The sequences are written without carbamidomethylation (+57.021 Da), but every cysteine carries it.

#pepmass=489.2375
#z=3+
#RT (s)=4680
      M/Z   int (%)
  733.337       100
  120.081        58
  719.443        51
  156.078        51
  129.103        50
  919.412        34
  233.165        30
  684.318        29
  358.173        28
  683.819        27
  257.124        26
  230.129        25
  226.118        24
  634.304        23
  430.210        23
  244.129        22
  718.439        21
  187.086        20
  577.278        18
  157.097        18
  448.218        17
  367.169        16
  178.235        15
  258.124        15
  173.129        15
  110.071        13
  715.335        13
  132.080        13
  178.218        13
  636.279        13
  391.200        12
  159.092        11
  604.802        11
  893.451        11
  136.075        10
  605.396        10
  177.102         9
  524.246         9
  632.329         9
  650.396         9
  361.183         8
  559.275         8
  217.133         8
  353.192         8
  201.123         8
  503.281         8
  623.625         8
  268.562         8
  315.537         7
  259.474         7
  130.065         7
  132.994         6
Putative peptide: VGFDKWPFMTTH
Confidence in the match: 0.99
Alternatives: n/a
Mods: none
Monoisotopic mass: 1464.6860 Da
Intensity explained: 57%
Protein's organism: Mus musculus
Neutral mass: 1464.691 Da
Cleavage: one end was not made by the enzyme
Annotated peaks:
110.07,Imm-H
120.08,Imm-F
129.10,a(2)
156.08,y(1)
157.10,b(2)
159.09,Imm-W
244.13,internal DK
257.12,y(2)
358.17,y(3)
367.17,y(6)++
391.20,internal FDK
430.21,internal DKW
448.22,internal GFDK
577.28,internal FDKW
636.28,y(5)
683.82,y(11)++
684.32,y(11)++ M+1
715.34,y(6)-H2O
733.34,y(6)
919.41,y(7)

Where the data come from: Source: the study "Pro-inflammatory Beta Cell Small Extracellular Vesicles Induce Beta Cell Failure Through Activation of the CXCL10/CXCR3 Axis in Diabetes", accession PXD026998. Material from Mus musculus was analysed. Experimental condition: strain: MIN6; material: small extracellular vesicles from beta cells. Digestion enzyme: trypsin. Instrument = Orbitrap Fusion Lumos; fragmentation = HCD.